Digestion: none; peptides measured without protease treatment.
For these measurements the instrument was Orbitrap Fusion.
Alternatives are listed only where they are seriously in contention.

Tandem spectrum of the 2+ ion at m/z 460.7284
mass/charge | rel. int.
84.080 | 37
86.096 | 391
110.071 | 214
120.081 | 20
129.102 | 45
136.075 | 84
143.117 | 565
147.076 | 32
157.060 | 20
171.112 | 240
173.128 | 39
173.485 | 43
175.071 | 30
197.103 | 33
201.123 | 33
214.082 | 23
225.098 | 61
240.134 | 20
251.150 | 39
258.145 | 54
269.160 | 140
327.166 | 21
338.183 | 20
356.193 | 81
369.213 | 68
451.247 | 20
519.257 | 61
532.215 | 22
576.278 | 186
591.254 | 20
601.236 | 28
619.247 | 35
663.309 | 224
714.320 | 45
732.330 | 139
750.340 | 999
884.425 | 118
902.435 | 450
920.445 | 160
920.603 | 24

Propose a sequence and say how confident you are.
GLSSGYSHL (99%)

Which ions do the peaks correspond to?
immonium L/I 86.096 | immonium H 110.071 | immonium Y 136.075 | a2 143.117 | internal SS-CO 147.076 | internal SS-H2O 157.060 | b2 171.112 | internal LS-CO 173.128 | internal SS 175.071 | internal SH-CO 197.103 | internal LS 201.123 | internal SH 225.098 | b3-H2O 240.134 | y2-H2O 251.150 | b3 258.145 | y2 269.160 | b4-H2O 327.166 | y3-H2O 338.183 | y3 356.193 | y4 519.257 | y5 576.278 | y6 663.309 | y7-H2O 732.330 | y7 750.340 | p 920.445

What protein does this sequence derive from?
Cell adhesion molecule-related/down-regulated by oncogenes (CDON, Q4KMG0), residues 1041 to 1049.